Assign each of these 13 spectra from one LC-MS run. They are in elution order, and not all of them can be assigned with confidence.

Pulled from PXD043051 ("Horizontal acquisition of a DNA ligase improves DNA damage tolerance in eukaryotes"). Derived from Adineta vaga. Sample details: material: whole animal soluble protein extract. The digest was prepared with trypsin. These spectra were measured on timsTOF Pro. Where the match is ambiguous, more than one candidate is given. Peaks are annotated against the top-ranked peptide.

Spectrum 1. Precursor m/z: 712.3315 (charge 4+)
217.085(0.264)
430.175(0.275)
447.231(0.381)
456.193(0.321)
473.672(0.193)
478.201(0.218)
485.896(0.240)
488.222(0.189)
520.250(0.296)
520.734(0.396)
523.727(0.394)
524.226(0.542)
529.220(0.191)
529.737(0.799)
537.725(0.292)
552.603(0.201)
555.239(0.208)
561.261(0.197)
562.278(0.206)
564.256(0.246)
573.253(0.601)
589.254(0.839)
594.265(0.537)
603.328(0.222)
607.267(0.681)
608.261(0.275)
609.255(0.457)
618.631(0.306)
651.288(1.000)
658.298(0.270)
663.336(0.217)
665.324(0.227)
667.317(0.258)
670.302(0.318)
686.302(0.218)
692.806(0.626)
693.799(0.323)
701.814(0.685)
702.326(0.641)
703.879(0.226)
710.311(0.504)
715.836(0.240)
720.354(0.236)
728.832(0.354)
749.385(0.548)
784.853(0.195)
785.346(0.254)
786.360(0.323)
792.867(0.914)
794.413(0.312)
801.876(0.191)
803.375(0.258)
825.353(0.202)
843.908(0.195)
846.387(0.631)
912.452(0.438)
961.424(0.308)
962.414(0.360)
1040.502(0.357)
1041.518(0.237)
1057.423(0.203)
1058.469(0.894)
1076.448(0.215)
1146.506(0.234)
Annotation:
y5: 447.23
y6: 607.27
y7: 720.35
y9: 846.39
y10: 961.42
y11: 1058.47
y11++: 529.74
y12++: 573.25
b6: 710.31
b8++: 456.19
b9++: 537.73
b10++: 594.27
b11++: 651.29
b12++: 701.81
b14++: 801.88
y6-H2O: 589.25
y7-H2O: 702.33
y11-H2O++: 520.73
y12-H2O++: 564.26
b5-H2O: 555.24
b9-NH3: 1057.42
b9-NH3++: 529.22
b12-H2O++: 692.81
b14-H2O++: 792.87
Call: TNHYGHNSYINTVTVSPDGS[Dehydrated]LC[Carbamidomethyl]ASGGR, 0.80; something else, 0.20

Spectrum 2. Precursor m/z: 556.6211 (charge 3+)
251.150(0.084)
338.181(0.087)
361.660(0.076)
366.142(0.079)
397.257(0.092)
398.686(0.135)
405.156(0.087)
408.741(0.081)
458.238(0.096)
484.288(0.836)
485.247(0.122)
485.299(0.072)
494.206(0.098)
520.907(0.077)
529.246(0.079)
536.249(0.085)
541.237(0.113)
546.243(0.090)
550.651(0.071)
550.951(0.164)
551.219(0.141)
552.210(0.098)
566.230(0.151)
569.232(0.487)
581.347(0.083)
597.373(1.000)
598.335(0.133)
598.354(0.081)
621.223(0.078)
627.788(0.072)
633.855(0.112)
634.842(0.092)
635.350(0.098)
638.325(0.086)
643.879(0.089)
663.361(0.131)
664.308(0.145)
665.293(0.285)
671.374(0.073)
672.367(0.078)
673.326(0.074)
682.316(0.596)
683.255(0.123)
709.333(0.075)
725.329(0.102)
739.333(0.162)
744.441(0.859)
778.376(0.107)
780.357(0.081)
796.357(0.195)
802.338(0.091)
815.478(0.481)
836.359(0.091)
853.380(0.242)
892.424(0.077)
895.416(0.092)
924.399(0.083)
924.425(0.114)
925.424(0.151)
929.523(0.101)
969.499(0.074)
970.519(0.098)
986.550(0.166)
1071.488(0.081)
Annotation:
y3: 397.26
y4: 484.29
y5: 597.37
y6: 744.44
y7: 815.48
y8: 929.52
y9: 986.55
y13++: 671.37
b7: 569.23
b8: 682.32
b9: 739.33
b10: 853.38
b11: 924.43
b12: 1071.49
y12-H2O++: 633.86
b5-H2O: 366.14
b7-H2O: 551.22
b7-NH3: 552.21
b8-H2O: 664.31
b8-NH3: 665.29
b10-NH3: 836.36
a7: 541.24
parent-NH3+++: 550.95
int. HI: 251.15
int. LSH: 338.18
Call: GAS[Dehydrated]EGQGLGNAFLSHIK, 0.50; GASE[Dehydrated]GQGLGNAFLSHIK, 0.35
Too few site-determining ions to place the modification firmly.

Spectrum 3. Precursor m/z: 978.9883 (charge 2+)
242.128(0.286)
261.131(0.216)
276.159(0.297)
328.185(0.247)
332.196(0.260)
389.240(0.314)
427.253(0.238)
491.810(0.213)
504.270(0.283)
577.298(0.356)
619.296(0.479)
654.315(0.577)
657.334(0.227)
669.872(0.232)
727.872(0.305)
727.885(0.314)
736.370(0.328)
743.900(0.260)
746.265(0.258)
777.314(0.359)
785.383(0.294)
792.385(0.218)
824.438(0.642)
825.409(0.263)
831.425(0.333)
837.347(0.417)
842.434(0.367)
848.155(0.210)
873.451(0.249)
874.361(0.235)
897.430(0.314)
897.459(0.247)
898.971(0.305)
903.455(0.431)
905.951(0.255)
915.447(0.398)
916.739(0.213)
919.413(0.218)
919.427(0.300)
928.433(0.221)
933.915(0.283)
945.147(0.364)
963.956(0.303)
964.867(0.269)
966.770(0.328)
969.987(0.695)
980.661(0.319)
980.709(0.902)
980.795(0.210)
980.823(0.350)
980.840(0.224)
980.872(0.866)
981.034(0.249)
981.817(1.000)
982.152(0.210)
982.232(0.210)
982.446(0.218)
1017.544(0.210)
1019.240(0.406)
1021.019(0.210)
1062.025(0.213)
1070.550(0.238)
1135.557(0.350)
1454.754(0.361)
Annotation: no ion series assigned
Call: none found

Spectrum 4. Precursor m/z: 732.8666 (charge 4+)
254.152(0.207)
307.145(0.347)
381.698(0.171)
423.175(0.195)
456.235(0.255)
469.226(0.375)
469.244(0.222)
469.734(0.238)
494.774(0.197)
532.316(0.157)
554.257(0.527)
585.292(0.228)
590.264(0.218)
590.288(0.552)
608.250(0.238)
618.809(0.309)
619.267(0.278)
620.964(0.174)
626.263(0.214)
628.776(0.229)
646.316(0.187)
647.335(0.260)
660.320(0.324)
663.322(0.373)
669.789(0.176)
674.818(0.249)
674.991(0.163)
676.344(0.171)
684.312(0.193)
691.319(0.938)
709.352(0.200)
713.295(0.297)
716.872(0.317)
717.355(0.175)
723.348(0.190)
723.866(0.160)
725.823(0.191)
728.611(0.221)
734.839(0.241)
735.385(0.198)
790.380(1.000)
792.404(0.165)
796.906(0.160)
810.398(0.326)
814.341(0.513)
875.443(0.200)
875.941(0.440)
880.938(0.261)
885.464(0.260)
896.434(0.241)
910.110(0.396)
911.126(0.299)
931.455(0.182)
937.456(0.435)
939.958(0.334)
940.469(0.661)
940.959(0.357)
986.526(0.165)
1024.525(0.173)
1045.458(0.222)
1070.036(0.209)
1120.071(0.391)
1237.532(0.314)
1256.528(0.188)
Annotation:
y2: 307.15
y5: 626.26
y6: 713.30
y7: 814.34
y16++: 875.44
y17++: 939.96
y19++: 1070.04
y21+++: 792.40
y24+++: 910.11
b5: 554.26
b6: 691.32
b7: 790.38
b8: 937.46
b8++: 469.23
b10++: 590.29
b11++: 618.81
b12++: 660.32
b13++: 716.87
y5-H2O: 608.25
y11-H2O: 1237.53
y11-H2O++: 619.27
y14-NH3++: 796.91
y17-NH3++: 931.46
a6: 663.32
parent-NH3++++: 728.61
int. GT[Dehydrated]L: 254.15
Call: SLSEHHVFLEGT[Dehydrated]LLKPNMVTSGFDC[Carbamidomethyl]K, 0.35; something else, 0.65

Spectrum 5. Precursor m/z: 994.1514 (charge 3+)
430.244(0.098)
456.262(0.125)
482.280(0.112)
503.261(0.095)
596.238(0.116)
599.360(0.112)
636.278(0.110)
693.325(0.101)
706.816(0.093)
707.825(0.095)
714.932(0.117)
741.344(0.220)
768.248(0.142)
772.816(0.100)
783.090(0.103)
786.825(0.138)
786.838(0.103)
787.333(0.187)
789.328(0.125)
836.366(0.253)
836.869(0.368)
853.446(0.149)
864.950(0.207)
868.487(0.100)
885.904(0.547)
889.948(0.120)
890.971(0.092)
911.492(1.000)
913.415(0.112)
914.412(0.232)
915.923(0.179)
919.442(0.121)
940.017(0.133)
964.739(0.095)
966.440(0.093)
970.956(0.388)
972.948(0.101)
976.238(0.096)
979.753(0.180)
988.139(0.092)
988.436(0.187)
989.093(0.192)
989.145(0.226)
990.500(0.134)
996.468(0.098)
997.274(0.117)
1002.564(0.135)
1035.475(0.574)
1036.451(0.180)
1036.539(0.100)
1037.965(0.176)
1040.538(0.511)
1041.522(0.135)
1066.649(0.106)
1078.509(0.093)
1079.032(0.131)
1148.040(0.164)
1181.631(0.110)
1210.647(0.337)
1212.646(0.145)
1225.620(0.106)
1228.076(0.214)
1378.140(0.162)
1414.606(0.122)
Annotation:
y8++: 456.26
y11: 1210.65
y15++: 853.45
b12++: 706.82
b13++: 786.84
b14++: 836.37
b15++: 885.90
b16++: 914.41
b17++: 970.96
b18++: 1035.48
parent-H2O+++: 988.14
b13++ isotope: 787.33
b14++ isotope: 836.87
Call: ILSDVC[Carbamidomethyl]HSFTDHC[Carbamidomethyl]VVGIEPNTPILTK[Formyl], 0.40; something else, 0.60

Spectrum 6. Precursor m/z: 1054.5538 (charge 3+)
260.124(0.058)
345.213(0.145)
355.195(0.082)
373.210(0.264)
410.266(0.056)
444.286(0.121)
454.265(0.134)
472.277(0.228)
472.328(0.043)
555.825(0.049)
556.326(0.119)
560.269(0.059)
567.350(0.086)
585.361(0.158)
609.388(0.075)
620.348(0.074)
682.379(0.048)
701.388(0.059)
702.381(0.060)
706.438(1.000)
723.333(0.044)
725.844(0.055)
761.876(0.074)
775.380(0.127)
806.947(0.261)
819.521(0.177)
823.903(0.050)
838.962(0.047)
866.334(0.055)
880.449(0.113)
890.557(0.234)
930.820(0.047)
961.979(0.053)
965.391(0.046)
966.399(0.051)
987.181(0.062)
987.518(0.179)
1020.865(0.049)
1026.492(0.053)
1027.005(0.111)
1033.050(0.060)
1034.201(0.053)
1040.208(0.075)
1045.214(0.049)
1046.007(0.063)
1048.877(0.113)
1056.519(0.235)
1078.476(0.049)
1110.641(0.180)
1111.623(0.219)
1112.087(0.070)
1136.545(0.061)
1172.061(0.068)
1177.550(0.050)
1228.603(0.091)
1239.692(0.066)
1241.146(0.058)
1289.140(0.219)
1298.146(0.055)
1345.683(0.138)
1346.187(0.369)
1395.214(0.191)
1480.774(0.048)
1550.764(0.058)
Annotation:
y4: 472.33
y5: 609.39
y6: 706.44
y7: 819.52
y7++: 410.27
y8: 890.56
y10: 1110.64
y10++: 555.83
y11: 1239.69
y11++: 620.35
y14++: 806.95
y18++: 1033.05
y24++: 1289.14
y26++: 1395.21
y28+++: 987.18
y29+++: 1020.87
b3: 260.12
b4: 373.21
b5: 472.28
b6: 585.36
b7: 682.38
b15++: 725.84
b16++: 775.38
b17++: 823.90
b18++: 880.45
b19++: 961.98
b20++: 1026.49
b22++: 1136.55
b23++: 1172.06
b24++: 1228.60
y6-NH3++: 345.21
b4-H2O: 355.20
b5-H2O: 454.27
b6-H2O: 567.35
b21-H2O++: 1046.01
a5: 444.29
parent-NH3+++: 1048.88
int. PIYEG: 560.27
int. PIYEGY: 723.33
y28+++ isotope: 987.52
Call: TTGIVLD[Dehydrated]SGDGVTHDVPIYEGYALPHAILR, 0.35; TTGIVLDS[Dehydrated]GDGVTHDVPIYEGYALPHAILR, 0.25; TTGIVLDSGD[Dehydrated]GVTHDVPIYEGYALPHAILR, 0.20; something else, 0.20
Too few site-determining ions to place the modification firmly.

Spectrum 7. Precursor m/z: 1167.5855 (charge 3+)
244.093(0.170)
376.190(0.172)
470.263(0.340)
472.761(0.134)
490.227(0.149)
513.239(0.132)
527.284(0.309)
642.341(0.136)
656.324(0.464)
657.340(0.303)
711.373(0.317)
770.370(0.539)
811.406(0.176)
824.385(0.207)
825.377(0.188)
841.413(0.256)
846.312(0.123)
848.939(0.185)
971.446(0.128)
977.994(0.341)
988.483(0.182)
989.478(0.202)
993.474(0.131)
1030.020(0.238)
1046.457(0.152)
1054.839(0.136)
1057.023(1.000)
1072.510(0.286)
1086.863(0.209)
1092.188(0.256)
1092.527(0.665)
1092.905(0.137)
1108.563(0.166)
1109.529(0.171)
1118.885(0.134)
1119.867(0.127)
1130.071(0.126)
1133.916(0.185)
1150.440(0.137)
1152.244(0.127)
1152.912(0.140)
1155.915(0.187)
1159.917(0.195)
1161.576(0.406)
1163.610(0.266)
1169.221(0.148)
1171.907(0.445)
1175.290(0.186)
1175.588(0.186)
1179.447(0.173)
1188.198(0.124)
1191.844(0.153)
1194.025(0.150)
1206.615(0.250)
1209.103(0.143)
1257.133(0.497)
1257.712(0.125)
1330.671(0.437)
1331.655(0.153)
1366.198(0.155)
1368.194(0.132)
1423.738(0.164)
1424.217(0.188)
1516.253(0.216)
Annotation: no ion series assigned
Call: unassigned

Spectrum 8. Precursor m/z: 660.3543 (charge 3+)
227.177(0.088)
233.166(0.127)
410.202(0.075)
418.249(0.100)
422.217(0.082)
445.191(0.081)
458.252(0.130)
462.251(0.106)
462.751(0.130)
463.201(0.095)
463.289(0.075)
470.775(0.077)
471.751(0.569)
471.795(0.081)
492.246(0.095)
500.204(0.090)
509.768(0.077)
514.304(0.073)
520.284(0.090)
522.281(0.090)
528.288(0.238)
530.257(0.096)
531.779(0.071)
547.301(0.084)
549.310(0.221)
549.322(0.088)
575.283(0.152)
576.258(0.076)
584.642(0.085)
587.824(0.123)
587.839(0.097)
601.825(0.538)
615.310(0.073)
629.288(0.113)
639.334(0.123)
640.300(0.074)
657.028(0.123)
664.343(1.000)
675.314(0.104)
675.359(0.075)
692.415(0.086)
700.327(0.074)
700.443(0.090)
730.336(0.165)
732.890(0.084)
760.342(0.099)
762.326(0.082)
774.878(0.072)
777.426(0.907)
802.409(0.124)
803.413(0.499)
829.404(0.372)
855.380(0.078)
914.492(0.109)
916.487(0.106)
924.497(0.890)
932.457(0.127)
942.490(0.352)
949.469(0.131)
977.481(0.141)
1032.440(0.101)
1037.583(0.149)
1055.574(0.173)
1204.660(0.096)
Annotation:
y4: 549.31
y5: 664.34
y6: 777.43
y7: 924.50
y7++: 462.75
y8: 1037.58
b5: 615.31
b6: 730.34
b7: 829.40
b8: 942.49
b8++: 471.75
b9: 1055.57
b9++: 528.29
b10++: 601.83
y3-NH3: 418.25
a8: 914.49
int. LL: 227.18
Call: DK[Carbamidomethyl]EGKDVLLFIDNIFR, 0.35; DKEGK[Carbamidomethyl]DVLLFIDNIFR, 0.30; something else, 0.35
Too few site-determining ions to place the modification firmly.

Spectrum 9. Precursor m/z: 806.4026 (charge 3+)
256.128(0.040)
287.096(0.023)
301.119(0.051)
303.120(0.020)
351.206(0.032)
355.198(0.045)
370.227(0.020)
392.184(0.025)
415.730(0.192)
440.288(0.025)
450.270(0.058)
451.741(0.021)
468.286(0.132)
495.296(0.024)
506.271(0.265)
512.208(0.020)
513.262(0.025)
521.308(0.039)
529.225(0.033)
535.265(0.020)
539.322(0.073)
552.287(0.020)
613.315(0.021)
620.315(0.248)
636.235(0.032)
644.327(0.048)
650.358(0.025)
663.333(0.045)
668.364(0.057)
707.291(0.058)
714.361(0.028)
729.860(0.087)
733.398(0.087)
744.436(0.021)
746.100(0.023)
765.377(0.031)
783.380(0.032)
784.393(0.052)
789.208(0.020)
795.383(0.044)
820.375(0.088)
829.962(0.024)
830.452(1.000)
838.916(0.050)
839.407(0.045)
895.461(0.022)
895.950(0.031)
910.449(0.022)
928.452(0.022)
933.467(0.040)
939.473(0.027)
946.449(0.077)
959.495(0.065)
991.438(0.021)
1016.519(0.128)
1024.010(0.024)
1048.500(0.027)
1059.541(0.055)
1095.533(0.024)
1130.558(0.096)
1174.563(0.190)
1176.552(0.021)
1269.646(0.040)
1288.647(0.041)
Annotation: no ion series assigned
Call: unknown

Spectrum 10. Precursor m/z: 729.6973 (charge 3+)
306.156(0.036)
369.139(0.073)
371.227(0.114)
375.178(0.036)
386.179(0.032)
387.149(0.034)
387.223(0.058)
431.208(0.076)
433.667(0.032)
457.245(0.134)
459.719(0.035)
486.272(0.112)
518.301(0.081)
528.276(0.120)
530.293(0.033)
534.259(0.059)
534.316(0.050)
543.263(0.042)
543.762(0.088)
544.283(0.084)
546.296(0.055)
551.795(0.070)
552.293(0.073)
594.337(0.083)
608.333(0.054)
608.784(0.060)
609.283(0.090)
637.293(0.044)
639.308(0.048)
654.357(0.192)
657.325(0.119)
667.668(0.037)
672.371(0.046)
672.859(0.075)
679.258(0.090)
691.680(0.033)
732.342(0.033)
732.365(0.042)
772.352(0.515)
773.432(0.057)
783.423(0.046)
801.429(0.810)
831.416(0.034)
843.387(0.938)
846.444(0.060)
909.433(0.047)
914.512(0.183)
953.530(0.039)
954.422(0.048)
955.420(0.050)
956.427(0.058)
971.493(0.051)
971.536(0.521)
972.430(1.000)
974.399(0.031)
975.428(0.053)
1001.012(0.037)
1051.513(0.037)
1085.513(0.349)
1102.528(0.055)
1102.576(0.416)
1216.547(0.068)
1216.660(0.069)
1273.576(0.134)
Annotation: no ion series assigned
Call: no confident match

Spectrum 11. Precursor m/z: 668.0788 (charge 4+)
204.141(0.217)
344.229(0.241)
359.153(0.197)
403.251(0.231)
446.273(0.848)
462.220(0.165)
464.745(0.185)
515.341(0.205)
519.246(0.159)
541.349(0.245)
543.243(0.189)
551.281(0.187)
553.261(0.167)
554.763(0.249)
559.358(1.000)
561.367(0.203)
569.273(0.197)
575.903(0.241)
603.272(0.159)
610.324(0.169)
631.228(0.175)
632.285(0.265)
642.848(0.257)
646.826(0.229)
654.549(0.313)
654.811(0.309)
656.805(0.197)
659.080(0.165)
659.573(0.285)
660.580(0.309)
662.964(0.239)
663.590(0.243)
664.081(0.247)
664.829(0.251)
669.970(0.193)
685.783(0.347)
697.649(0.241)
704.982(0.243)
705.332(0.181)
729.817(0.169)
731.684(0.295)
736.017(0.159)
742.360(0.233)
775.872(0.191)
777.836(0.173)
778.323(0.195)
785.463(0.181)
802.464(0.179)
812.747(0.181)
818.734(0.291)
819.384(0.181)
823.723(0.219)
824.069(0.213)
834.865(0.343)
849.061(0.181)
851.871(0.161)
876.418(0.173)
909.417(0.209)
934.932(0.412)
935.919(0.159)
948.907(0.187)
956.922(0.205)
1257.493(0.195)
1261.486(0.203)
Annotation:
y4: 446.27
y5: 559.36
y6++: 344.23
y7: 802.46
y15++: 851.87
y22+++: 823.72
y5-H2O: 541.35
y7-NH3: 785.46
y10-H2O++: 551.28
parent-H2O++++: 663.59
int. DDK: 359.15
Call: SLQDIIAILGMDELSDDDKLTVAR with a calcium ion in place of two protons (+37.947 Da) (unlocalised), 0.40; something else, 0.60

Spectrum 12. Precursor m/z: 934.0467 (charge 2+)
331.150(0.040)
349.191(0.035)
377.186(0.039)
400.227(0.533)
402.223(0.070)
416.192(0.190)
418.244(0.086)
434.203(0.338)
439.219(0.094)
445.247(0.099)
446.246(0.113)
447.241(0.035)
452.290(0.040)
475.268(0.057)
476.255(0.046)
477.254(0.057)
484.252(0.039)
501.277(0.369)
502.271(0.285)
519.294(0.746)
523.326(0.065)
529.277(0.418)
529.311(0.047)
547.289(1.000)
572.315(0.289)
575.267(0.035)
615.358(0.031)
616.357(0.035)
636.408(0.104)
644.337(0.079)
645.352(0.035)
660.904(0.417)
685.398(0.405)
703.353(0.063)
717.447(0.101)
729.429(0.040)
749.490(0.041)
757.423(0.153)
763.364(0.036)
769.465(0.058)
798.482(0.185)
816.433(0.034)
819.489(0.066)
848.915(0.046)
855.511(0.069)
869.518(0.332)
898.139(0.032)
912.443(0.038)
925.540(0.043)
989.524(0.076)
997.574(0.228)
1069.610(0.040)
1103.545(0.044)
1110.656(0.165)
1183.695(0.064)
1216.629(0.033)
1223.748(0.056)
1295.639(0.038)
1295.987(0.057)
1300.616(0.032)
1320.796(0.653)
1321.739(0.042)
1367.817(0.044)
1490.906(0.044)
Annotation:
y4: 501.28
y5: 572.32
y6: 685.40
y7: 798.48
y8: 869.52
y9: 997.57
y10: 1110.66
y11: 1223.75
y12: 1320.80
y12++: 660.90
y13++: 717.45
y14: 1490.91
y15++: 819.49
b4: 377.19
b5: 434.20
b6: 547.29
b7: 644.34
b8: 757.42
b11: 1069.61
y4-NH3: 484.25
b5-H2O: 416.19
b6-H2O: 529.28
a6: 519.29
a8: 729.43
parent-NH3++: 925.54
int. PILQA: 523.33
int. PILQAL: 636.41
Call: TGAFGLPILQALLASPQR[Methyl], 0.40; something else, 0.60

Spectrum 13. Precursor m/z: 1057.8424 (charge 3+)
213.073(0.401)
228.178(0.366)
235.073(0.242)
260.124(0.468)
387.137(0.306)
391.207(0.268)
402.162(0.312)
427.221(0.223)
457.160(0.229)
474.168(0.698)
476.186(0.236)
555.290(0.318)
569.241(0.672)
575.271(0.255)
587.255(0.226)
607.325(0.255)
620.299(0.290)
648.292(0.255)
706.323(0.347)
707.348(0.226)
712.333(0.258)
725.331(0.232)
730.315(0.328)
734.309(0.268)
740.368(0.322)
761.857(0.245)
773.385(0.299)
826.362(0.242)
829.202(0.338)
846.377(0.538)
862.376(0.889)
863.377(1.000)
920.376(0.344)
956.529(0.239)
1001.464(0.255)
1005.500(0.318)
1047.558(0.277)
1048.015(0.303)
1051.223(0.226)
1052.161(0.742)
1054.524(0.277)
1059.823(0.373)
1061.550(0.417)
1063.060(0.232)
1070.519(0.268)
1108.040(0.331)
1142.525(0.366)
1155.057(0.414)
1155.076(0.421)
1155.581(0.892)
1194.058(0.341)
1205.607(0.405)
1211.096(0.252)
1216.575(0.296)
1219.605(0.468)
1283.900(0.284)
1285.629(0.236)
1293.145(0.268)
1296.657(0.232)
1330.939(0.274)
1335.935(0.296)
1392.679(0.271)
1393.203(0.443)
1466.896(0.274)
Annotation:
y6: 740.37
y21++: 1155.58
y22++: 1219.61
y23++: 1293.15
y25++: 1393.20
b3: 387.14
b4: 474.17
b5: 587.26
b6: 734.31
b7: 862.38
b22++: 1216.58
y19-H2O++: 1054.52
y22-NH3++: 1211.10
b5-H2O: 569.24
parent-NH3+++: 1052.16
int. PESL: 427.22
Call: C[Carbamidomethyl]PESLFQPSFLGMEVAGIHETTFN[Deamidated]SIMK, 0.20; C[Carbamidomethyl]PESLFQ[Deamidated]PSFLGMEVAGIHETTFNSIMK, 0.20; C[Carbamidomethyl]PESLFQPSFLGMEVAGIHETTFNSIMK with an M+1 precursor, 0.15; something else, 0.45